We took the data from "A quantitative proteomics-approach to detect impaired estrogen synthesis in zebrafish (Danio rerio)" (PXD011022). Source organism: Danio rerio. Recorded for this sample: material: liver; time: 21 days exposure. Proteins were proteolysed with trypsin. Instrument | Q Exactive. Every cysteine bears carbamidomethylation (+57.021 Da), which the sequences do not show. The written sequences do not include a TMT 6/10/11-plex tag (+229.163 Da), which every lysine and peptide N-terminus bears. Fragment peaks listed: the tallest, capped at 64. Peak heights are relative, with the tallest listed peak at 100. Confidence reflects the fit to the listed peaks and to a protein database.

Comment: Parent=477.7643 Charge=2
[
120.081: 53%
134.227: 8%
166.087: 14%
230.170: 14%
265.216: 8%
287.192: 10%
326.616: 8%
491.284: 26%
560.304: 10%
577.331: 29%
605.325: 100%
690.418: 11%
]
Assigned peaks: 166.087 y1 +F, 287.192 b1 +G, 491.284 b3 +FG, 605.325 b4 +N, 577.331 a4, 120.081 Imm-F, 230.170 whole tag
Possible peptides:
* GFGNIAF - probable
Modifications: only the fixed ones
Molecular formula: C43[13C]4H68N9[15N]O11
Calculated monoisotopic mass: 953.5174 Da
Error: -3.5 ppm
Share of listed intensity explained: 85%
Source protein: Fibrinogen beta chain (fgb, Q6NYE1)
Species: Danio rerio
Precursor neutral mass: 953.514 Da
Peptide ends: one end was not made by the enzyme